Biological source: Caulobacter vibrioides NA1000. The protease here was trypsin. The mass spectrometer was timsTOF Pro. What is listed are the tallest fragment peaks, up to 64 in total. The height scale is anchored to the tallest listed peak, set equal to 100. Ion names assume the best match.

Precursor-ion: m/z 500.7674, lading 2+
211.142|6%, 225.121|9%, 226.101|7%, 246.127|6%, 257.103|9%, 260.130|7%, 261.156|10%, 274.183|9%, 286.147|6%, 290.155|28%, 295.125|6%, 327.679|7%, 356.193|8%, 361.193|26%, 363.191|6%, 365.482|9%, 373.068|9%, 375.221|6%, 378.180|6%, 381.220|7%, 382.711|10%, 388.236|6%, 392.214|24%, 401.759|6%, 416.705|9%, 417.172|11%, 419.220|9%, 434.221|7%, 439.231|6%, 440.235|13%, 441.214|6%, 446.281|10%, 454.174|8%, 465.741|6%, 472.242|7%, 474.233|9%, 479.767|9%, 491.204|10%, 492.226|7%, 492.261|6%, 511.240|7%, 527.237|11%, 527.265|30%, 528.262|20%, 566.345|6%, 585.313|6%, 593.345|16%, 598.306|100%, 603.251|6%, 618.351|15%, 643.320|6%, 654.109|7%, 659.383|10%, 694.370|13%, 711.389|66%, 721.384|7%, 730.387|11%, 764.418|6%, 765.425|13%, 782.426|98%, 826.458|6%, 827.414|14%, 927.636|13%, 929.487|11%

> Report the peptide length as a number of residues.
A total of 9 residues.

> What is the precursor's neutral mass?
Taking the proton mass 1.00728 off the m/z and then multiplying by 2 gives 999.520 Da.

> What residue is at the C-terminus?
Arginine [R].

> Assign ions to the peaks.
440.235 → y3
527.265 → y4
598.306 → y5
711.389 → y6
356.193 → y6^2+
782.426 → y7
929.487 → y8
290.155 → b3
286.147 → y2-NH3
694.370 → y6-NH3
764.418 → y7-H2O
382.711 → y7-H2O^2+
492.261 → prec-NH3^2+

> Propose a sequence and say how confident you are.
  AFALASHQR (99%)

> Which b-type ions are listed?
b3.

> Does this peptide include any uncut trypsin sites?
Missed sites: 0.

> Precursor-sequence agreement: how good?
The theoretical value, m/z 500.7698, yields a relative error of -4.8 ppm.